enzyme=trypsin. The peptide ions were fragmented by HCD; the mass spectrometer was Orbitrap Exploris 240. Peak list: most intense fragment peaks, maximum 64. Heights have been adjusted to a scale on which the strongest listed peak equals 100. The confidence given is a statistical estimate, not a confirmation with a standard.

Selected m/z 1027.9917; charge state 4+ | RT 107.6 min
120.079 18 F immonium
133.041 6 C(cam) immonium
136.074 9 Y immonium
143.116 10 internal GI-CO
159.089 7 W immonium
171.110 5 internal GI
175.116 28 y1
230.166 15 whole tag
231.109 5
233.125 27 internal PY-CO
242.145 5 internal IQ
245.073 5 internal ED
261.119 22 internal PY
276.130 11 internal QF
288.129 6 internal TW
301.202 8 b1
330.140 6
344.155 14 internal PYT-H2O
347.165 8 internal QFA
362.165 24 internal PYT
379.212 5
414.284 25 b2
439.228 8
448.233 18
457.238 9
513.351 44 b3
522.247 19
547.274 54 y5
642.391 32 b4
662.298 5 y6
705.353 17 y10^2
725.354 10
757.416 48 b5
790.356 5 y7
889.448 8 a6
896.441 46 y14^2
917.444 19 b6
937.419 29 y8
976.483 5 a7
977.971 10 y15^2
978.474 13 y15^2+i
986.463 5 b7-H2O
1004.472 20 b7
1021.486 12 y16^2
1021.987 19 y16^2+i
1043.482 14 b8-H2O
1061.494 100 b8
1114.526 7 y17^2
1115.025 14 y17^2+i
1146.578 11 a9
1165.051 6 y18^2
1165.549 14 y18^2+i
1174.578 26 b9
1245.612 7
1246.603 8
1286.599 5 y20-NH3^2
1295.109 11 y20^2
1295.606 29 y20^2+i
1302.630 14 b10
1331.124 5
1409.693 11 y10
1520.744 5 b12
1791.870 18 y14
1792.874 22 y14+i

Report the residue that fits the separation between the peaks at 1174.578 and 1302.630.
The match is glutamine (Q): gap 128.052, residue mass 128.059.

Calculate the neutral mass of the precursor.
Take the m/z, subtract 1.00728, multiply what remains by 4, and you get 4107.938 Da.

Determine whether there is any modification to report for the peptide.
Yes - a TMT 6/10/11-plex tag on the N-terminus, carbamidomethylation on C6 and a TMT 6/10/11-plex tag on K23.

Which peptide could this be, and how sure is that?
  (tmt)-AIVEDC(cam)SGIQFAPYTWSYPGIDK(tmt)DFQDSGLDR	99%

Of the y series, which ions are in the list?
y1, y5, y6, y7, y8, y10, y14, y15, y16, y17, y18 and y20.

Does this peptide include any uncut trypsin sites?
Missed cleavage count: 1; located after K23.

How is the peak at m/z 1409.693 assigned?
The signal at m/z 1409.693 is annotated y10: the last 10 residues (KDFQDSGLDR), charge 1+.

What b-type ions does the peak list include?
b1, b2, b3, b4, b5, b6, b7, b8, b9, b10 and b12.